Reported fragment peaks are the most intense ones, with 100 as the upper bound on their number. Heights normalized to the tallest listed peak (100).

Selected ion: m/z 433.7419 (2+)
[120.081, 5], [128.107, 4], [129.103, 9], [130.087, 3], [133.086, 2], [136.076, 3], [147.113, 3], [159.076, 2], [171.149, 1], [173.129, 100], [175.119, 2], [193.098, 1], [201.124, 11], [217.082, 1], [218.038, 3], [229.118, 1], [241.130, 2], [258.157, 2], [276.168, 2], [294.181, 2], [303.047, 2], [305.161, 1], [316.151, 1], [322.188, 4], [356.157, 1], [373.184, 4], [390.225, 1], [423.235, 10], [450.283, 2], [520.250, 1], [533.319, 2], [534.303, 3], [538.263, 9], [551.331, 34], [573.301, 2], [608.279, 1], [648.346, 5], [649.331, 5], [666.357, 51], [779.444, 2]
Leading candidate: SLDTRFK
ID confidence: 99%
Elemental formula: C38H63N11O12
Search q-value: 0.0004
Measured neutral mass: 865.469 Da
Ions assigned: 120.081 = imm F, 129.103 = y1-H2O, 130.087 = y1-NH3, 147.113 = y1, 173.129 = a2, 201.124 = b2, 217.082 = DT internal, 229.118 = LD internal, 258.157 = TR internal, 276.168 = y4 2+, 294.181 = y2, 316.151 = b3, 373.184 = DTR internal, 390.225 = y6 2+, 450.283 = y3, 520.250 = DTRF internal, 533.319 = y4-H2O, 534.303 = y4-NH3, 551.331 = y4, 573.301 = b5, 648.346 = y5-H2O, 649.331 = y5-NH3, 666.357 = y5, 779.444 = y6

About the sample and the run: The sample analysed here came from Homo sapiens. The sample: material: organoid conditioned medium; treatment: forskolin; dose: 10 µM; time: 24 h secretion after 5 days differentiation; extract: 10 kDa filtrate, endogenous peptides. Digestion: trypsin. These are HCD spectra acquired on Q Exactive HF.